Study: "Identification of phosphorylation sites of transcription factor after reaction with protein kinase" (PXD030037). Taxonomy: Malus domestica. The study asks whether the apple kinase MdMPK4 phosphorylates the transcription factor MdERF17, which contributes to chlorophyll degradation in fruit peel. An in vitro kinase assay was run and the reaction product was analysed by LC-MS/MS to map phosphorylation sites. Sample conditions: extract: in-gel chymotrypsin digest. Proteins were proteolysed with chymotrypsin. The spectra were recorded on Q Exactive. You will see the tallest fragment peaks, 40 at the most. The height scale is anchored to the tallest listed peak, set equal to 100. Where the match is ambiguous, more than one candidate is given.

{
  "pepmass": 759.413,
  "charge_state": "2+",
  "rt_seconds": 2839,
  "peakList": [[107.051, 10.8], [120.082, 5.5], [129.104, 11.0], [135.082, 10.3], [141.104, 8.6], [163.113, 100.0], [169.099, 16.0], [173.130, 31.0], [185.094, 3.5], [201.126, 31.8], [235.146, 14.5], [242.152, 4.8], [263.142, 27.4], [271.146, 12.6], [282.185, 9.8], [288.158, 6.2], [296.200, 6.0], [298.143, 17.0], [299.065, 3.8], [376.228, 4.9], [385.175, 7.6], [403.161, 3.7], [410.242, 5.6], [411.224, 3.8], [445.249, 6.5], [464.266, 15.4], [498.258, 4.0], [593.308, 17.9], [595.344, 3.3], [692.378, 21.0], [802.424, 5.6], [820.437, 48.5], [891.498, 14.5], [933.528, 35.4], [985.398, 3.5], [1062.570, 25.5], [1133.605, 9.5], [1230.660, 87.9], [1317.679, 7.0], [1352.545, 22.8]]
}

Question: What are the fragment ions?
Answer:
y(4) 464.266
y(5) 593.308
y(6) 692.378
y(7) 820.437
y(8) 933.528
y(9) 1062.570
y(10) 1133.605
y(11) 1230.660
y(12) 1317.679
b(2) 201.126
b(3) 288.158
y(7)-H2O 802.424
a(2) 173.130
internal PA-CO 141.104
internal PA 169.099
internal SP 185.094
internal IQ 242.152
internal PAE 298.143
internal SPAE 385.175
imm(F) 120.082

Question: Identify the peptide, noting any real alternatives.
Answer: SLSPAEIQVEAARF, 99%

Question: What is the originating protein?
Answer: AP2 domain class transcription factor (AP2D6, D5L0Z0), residues 103 to 116 (other genes whose proteins hold it: 2).

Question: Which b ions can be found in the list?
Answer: b2 and b3.